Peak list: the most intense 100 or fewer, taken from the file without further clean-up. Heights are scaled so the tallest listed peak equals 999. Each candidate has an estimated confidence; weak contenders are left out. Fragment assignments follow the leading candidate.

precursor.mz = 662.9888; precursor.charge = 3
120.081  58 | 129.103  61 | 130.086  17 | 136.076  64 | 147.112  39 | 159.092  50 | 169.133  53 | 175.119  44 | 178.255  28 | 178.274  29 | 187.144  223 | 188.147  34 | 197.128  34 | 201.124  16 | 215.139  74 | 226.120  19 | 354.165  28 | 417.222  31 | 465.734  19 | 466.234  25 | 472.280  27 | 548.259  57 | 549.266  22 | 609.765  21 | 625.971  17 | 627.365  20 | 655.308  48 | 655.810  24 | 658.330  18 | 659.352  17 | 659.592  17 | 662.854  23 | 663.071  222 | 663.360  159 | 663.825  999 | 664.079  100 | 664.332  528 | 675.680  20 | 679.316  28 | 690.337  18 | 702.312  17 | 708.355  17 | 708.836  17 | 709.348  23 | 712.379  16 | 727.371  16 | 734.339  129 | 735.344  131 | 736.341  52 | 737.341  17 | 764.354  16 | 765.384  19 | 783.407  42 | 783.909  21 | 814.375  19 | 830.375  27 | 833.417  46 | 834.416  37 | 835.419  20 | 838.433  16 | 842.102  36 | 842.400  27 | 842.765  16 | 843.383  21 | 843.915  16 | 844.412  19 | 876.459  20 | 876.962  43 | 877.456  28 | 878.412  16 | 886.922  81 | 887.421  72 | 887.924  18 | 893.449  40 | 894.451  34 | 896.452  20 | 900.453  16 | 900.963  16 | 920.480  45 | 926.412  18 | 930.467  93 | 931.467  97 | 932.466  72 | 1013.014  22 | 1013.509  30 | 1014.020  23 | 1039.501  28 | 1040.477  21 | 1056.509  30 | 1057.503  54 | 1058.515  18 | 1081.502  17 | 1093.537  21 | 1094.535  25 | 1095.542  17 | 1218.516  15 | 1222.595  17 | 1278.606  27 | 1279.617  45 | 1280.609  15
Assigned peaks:
| m/z | ion |
|---|---|
| 175.12 | y1 |
| 417.22 | y3 |
| 548.26 | y4 |
| 734.34 | y5 |
| 833.42 | y6 |
| 930.47 | y7 |
| 465.73 | y7^2 |
| 1093.54 | y8 |
| 1278.61 | y10 |
| 830.38 | y13^2 |
| 886.92 | y14^2 |
| 215.14 | b2 |
| 709.35 | b6 |
| 1057.50 | b9 |
| 764.35 | y12-17^2 |
| 878.41 | y14-17^2 |
| 197.13 | b2-18 |
| 1039.50 | b9-18 |
| 1040.48 | b9-17 |
| 187.14 | a2 |
| 136.08 | imm Y |
| 159.09 | imm W |
| 188.15 | a2 isotope |
| 549.27 | y4 isotope |
| 834.42 | y6 isotope |
| 835.42 | y6 2nd isotope |
| 887.42 | y14^2 isotope |
| 887.92 | y14^2 2nd isotope |
| 931.47 | y7 isotope |
| 932.47 | y7 2nd isotope |
| 1058.52 | b9 isotope |
| 1094.54 | y8 isotope |
| 1095.54 | y8 2nd isotope |
Peptide call: TLLDQ(deam)HGQYPVWMNQR
Assignment confidence: high
Elemental formula: C88H131N25O26S | Precursor error: +1.4 ppm | Bond coverage: 10 of 15 | Protein match: Protein LLP homolog (Llph, Q9D945) | Organism: Mus musculus | Precursor neutral mass: 1985.945 Da

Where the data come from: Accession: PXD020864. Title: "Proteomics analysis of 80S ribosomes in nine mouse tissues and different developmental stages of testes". The sample originates from Mus musculus. Experimental condition: material: kidney; time: adult; extract: 80S ribosome (monosome) proteins. Proteins were subjected to digestion with trypsin. Acquired on Orbitrap Fusion Lumos with HCD.